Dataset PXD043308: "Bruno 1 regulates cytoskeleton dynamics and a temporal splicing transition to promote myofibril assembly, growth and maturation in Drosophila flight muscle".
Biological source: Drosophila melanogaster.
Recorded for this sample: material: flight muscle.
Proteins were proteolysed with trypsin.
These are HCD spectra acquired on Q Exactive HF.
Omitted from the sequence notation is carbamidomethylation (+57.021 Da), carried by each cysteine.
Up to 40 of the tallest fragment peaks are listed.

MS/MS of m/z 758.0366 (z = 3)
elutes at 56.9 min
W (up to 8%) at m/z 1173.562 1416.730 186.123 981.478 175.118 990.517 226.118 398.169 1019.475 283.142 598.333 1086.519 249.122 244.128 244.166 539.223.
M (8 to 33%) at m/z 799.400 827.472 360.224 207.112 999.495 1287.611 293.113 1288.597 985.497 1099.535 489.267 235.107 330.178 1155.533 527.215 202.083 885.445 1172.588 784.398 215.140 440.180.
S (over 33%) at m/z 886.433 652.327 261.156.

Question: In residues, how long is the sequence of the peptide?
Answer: The peptide has 20 residues.

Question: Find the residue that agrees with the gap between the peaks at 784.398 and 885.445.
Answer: They sit 101.047 apart, and that matches threonine (T) (residue mass 101.048).

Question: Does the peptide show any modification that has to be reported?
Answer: The answer is no.

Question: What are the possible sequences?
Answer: FSIIHGETNSSNVSFYEVNK (99%)

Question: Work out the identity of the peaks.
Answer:
* 261.16 = y2 +NK
* 360.22 = y3 +V
* 489.27 = y4 +E
* 652.33 = y5 +Y
* 799.40 = y6 +F
* 886.43 = y7 +S
* 985.50 = y8 +V
* 1099.54 = y9 +N
* 235.11 = b2 +FS
* 598.33 = b5 +IIH
* 784.40 = b7 +GE
* 885.45 = b8 +T
* 999.50 = b9 +N
* 1086.52 = b10 +S
* 1173.56 = b11 +S
* 1287.61 = b12 +N
* 244.13 = y2-NH3
* 330.18 = b3-H2O
* 981.48 = b9-H2O
* 1155.53 = b11-H2O
* 207.11 = a2
* 202.08 = internal NS
* 293.11 = internal YE
* 398.17 = internal SFY
* 440.18 = internal FYE
* 527.22 = internal SFYE

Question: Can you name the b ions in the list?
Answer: b2, b5, b7, b8, b9, b10, b11 and b12.

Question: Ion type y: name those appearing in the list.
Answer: y2, y3, y4, y5, y6, y7, y8 and y9.

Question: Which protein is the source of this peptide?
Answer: Eukaryotic translation initiation factor 3 subunit B (eIF3b, Q0E940), residues 459 to 478.

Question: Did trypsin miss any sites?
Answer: It has none.